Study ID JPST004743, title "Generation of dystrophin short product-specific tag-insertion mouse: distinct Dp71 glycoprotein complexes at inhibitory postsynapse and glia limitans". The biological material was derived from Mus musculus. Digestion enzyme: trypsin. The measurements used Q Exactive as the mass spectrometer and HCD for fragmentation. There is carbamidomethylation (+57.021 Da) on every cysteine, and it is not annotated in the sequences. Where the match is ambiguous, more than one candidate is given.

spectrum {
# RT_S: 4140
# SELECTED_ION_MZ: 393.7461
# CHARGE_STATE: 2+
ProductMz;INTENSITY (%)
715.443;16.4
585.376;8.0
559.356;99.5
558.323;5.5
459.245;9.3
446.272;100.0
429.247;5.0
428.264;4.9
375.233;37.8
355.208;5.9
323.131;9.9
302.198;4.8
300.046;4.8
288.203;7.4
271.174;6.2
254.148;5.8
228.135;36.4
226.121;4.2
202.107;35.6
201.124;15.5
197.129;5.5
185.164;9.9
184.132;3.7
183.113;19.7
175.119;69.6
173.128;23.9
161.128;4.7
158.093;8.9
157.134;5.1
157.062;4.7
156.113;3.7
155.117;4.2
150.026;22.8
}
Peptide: AGVLASLR (confidence 99%)
Chemical formula: C34H63N11O10; Mass error: +2.2 ppm; Explained intensity: 74%; Source protein: Spectrin beta chain (Sptbn4, Q8VIE5); Position in protein: 1574-1581; Organism: Mus musculus; Precursor neutral mass: 785.478 Da
Fragment assignments: 158.09 y1-NH3, 173.13 internal SL-CO, 175.12 y1, 183.11 internal SL-H2O, 201.12 internal SL, 228.14 b3, 271.17 y2-NH3, 288.20 y2, 375.23 y3, 428.26 y4-H2O, 429.25 y4-NH3, 446.27 y4, 559.36 y5, 715.44 y7